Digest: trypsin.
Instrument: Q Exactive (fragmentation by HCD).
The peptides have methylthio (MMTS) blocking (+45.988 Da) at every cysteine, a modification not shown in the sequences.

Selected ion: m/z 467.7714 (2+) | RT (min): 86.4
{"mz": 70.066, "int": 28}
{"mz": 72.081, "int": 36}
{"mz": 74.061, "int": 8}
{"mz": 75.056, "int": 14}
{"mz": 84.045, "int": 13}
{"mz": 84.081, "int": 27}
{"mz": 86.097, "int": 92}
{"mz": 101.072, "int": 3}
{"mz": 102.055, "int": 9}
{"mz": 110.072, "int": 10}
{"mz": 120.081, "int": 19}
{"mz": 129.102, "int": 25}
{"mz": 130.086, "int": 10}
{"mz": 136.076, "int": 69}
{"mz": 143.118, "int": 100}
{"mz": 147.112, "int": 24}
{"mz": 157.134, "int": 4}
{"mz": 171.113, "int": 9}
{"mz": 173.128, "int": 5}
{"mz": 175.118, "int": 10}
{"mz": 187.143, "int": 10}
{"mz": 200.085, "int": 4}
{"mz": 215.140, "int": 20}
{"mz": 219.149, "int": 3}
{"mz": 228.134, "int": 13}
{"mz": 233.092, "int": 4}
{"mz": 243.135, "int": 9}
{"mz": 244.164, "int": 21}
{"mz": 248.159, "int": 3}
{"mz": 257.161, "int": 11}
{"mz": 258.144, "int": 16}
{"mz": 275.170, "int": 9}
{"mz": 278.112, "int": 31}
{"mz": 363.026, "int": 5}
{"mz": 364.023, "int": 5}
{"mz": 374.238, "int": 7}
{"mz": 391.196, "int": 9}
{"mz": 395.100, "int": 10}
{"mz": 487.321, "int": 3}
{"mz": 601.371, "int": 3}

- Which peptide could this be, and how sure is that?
  GIYNLVQK
Confidence: 99%
Runners-up: nothing close

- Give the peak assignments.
  y1 = 147.11 | y2 = 275.17 | y3 = 374.24 | y4 = 487.32 | y4^2+ = 244.16 | y5 = 601.37 | b2 = 171.11 | y1-H2O = 129.10 | y1-NH3 = 130.09 | y2-H2O = 257.16 | y2-NH3 = 258.14 | a2 = 143.12 | int NL = 228.13 | int YN = 278.11 | int IYN = 391.20 | imm. V = 72.08 | imm. Q-NH3 = 84.05 | imm. K-NH3 = 84.08 | imm. L/I = 86.10 | imm. Q = 101.07 | imm. Y = 136.08

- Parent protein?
  X-ray repair cross-complementing protein 6 (XRCC6, P12956), residues 272 to 279.